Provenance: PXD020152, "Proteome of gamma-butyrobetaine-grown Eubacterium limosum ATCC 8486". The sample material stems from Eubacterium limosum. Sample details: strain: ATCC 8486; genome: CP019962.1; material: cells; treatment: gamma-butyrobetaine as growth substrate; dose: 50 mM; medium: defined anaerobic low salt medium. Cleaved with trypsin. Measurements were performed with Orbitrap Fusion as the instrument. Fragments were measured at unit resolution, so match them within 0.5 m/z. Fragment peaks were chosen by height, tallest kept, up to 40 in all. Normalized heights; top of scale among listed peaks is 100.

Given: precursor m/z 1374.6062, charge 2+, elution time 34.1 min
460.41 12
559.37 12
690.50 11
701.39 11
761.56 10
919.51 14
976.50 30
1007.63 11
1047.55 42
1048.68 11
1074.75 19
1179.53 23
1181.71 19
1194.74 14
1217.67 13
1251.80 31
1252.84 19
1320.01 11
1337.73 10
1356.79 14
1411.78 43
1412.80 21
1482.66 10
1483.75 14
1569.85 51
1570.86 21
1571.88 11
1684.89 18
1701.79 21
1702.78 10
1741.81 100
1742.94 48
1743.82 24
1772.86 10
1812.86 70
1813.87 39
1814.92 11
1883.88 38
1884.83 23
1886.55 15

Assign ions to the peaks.
460.41 y4+, 559.37 y5+, 690.50 y6+, 761.56 y7+, 976.50 y9+, 1047.55 y10+, 1194.74 y11+, 1251.80 y12+, 1411.78 y13+, 1482.66 y14+, 1569.85 y15+, 1684.89 y16+, 1741.81 y17+, 1812.86 y18+, 1883.88 y19+, 1181.71 y23++, 1007.63 b10+, 1179.53 b12+, 1337.73 b14+, 1701.79 b17+, 1772.86 b18+, 1886.55 b19+, 701.39 b7-NH3+, 919.51 b9-NH3+, 1048.68 y10+ isotope, 1252.84 y12+ isotope, 1412.80 y13+ isotope, 1570.86 y15+ isotope, 1702.78 b17+ isotope, 1742.94 y17+ isotope, 1813.87 y18+ isotope, 1884.83 y19+ isotope

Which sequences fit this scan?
{"LSDANGC(+57.02)FAAGDSAC(+57.02)GFANTAMVLAEK": "very strong, 99%"}

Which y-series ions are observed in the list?
y4, y5, y6, y7, y9, y10, y11, y12, y13, y14, y15, y16, y17, y18, y19 and y23.

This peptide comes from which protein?
Methanol--corrinoid methyltransferase (B2M23_16850, A0AAC9QWL9), residues 208 to 234 (other genes whose proteins hold it: 1).

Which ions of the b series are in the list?
b10, b12, b14, b17, b18 and b19.